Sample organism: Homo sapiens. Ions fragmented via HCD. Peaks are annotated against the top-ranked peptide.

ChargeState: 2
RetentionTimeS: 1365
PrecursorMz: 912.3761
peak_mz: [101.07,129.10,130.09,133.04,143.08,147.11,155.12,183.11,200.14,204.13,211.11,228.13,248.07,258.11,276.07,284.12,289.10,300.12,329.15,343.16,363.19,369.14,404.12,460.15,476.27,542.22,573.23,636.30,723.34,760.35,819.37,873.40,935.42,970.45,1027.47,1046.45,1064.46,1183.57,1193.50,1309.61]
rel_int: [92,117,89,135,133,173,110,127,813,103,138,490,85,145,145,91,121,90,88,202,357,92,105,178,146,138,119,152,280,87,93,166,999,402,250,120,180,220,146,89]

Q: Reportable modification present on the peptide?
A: Yes. Modification list: carbamidomethylation on C4 and carbamidomethylation on C11.

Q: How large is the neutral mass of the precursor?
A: Taking the proton mass 1.00728 off the m/z and then multiplying by 2 gives 1822.738 Da.

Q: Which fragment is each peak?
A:
| m/z | ion |
|---|---|
| 101.07 | immonium Q |
| 129.10 | y1-H2O |
| 130.09 | y1-NH3 |
| 133.04 | immonium C(cam) |
| 147.11 | y1 |
| 200.14 | a2 |
| 211.11 | b2-NH3 |
| 228.13 | b2 |
| 248.07 | internal SC[+57.0215] |
| 258.11 | internal QE |
| 276.07 | internal DC[+57.0215] |
| 289.10 | internal C[+57.0215]Q |
| 300.12 | internal PDS |
| 343.16 | b3 |
| 363.19 | y3 |
| 404.12 | internal DC[+57.0215]Q |
| 460.15 | internal PDSC[+57.0215] |
| 476.27 | y4 |
| 573.23 | internal PDSC[+57.0215]I |
| 636.30 | y5 |
| 723.34 | y6 |
| 935.42 | y8 |
| 1046.45 | y9-H2O |
| 1064.46 | y9 |
| 1193.50 | y10 |

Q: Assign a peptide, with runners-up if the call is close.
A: NLDC[+57.0215]QEEPDSC[+57.0215]ISEK [firm, 99%]

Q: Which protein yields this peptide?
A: Alpha-galactosidase A (GLA, P06280), residues 53 to 67.